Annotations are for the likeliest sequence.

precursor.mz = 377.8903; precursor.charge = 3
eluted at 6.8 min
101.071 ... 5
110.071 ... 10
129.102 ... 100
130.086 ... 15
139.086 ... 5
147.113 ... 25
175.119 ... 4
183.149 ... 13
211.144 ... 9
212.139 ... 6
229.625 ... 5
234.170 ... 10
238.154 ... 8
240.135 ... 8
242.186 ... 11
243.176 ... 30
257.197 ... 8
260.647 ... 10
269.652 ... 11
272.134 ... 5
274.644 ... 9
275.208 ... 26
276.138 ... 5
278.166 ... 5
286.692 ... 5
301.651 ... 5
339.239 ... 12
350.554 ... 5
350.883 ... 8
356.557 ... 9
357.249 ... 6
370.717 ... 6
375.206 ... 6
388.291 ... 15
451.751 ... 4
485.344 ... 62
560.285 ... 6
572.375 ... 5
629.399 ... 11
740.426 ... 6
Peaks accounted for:
101.071 → imm Q
129.102 → y1-H2O
130.086 → y1-NH3
147.113 → y1
183.149 → PL-CO internal
211.144 → PL internal
212.139 → b2-CH4SO
242.186 → LK internal
243.176 → y4++
257.197 → y2-H2O
272.134 → b5-NH3++
275.208 → y2
276.138 → b2
286.692 → y5++
339.239 → PLK internal
356.557 → prec-CH4SO+++
370.717 → y7-NH3++
375.206 → b3
388.291 → y3
485.344 → y4
560.285 → b5
572.375 → y5
629.399 → y6
740.426 → y7-NH3
Proposed peptide: M(+15.99)KVQGSPLKK
Match probability: 0.99
Other contenders: -
Modifications: oxidation on M1
Molecular formula: C49H90N14O14S
Calculated monoisotopic mass: 1130.6482 Da
Intensity explained: 78%
Protein match: A-kinase anchor protein 12 (AKAP12, Q02952)
Species: Homo sapiens
Neutral mass: 1130.649 Da
Residues the ladder does not order: M1-K2

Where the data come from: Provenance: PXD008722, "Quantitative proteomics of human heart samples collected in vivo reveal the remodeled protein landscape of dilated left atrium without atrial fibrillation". The sample derives from Homo sapiens. Digestion enzyme: trypsin. Instrument: Q Exactive, HCD.